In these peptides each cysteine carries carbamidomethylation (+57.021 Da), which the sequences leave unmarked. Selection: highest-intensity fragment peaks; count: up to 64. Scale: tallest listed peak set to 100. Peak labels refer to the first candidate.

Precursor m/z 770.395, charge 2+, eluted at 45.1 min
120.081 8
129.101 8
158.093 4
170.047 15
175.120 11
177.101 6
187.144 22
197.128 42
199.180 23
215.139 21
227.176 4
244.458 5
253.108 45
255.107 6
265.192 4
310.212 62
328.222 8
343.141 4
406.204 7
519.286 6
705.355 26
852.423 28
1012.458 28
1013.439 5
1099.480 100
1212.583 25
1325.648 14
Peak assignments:
1099.480  y10
310.212  b3-H2O
197.128  b2-H2O
1012.458  y9
852.423  y8
705.355  y7
1212.583  y11
199.180  int. LI-CO
187.144  a2
215.139  b2
1325.648  y12
175.120  y1
120.081  imm. F
328.222  b3
406.204  y4
519.286  y5
227.176  int. LI
158.093  y1-NH3
Ranking:
1. ITLISCFGEISGSR [99%]
Backbone bonds with an ion: 9 of 13
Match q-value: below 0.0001
Measured neutral mass: 1538.775 Da
Order taken from the database: I1-T2, G8-E9, S11-S13

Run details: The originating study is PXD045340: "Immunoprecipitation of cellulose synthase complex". The analysed material came from Arabidopsis thaliana. Enzyme: trypsin. Acquired on Q Exactive with HCD.